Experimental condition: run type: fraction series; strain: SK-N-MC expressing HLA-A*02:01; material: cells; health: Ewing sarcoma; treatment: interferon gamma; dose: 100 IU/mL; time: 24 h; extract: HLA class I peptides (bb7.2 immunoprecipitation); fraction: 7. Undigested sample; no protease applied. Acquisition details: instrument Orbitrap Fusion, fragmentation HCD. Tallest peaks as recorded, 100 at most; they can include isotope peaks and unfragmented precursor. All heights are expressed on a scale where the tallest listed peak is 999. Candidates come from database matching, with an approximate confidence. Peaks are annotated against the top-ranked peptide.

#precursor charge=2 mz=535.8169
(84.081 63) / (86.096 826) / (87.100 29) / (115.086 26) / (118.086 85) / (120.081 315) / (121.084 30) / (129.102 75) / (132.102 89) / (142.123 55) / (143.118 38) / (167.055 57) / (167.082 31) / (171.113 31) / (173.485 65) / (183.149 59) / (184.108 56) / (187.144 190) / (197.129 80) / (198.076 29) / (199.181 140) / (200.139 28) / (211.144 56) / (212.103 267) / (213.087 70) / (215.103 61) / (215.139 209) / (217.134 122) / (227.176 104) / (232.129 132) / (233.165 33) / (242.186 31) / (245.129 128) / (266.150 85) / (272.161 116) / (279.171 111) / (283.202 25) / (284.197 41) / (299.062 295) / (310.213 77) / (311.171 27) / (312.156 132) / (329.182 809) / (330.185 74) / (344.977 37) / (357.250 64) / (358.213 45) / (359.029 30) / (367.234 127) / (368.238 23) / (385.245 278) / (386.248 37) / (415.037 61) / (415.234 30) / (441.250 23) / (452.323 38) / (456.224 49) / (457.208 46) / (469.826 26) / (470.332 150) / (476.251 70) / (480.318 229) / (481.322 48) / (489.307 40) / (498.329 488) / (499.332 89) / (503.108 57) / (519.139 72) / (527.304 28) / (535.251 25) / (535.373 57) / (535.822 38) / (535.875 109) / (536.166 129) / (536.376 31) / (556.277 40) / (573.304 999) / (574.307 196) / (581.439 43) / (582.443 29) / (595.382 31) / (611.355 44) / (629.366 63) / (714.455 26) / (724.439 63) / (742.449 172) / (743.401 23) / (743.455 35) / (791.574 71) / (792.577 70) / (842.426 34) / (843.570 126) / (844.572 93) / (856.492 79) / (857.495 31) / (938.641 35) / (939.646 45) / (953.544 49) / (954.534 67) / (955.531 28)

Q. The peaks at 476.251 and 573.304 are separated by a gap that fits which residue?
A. Observed difference: 97.053. Matching residue: proline (P). Residue mass: 97.053.

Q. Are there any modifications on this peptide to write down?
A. No modification to report.

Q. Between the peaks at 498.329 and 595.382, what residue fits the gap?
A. Spacing 97.053 -> proline (P), residue mass 97.053.

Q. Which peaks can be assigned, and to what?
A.
* 86.10 = immonium L/I
* 87.10 = immonium L/I+i
* 118.09 = y1
* 120.08 = immonium F
* 121.08 = immonium F+i
* 143.12 = int IG-CO
* 171.11 = int IG
* 183.15 = int IP-CO
* 184.11 = int PN-CO
* 187.14 = a2
* 197.13 = b2-H2O
* 211.14 = int IP
* 212.10 = int PN
* 215.10 = y2-NH3
* 215.14 = b2
* 217.13 = int PF-CO
* 232.13 = y2
* 245.13 = int PF
* 272.16 = int TIG
* 284.20 = int IGI
* 310.21 = b3-H2O
* 311.17 = y3-H2O
* 312.16 = y3-NH3
* 329.18 = y3
* 330.19 = y3+i
* 357.25 = a4
* 358.21 = int IPF
* 367.23 = b4-H2O
* 368.24 = b4-H2O+i
* 385.25 = b4
* 386.25 = b4+i
* 415.23 = int GIPF
* 456.22 = int PFPN
* 470.33 = a5
* 476.25 = y4
* 480.32 = b5-H2O
* 481.32 = b5-H2O+i
* 498.33 = b5
* 499.33 = b5+i
* 527.30 = precursor-NH3(2+)
* 556.28 = y5-NH3
* 573.30 = y5
* 574.31 = y5+i
* 595.38 = b6
* 714.46 = a7
* 724.44 = b7-H2O
* 742.45 = b7
* 743.46 = b7+i
* 856.49 = y8
* 857.50 = y8+i
* 953.54 = b9

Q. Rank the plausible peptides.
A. ITIGIPFPNV
P(correct): 0.99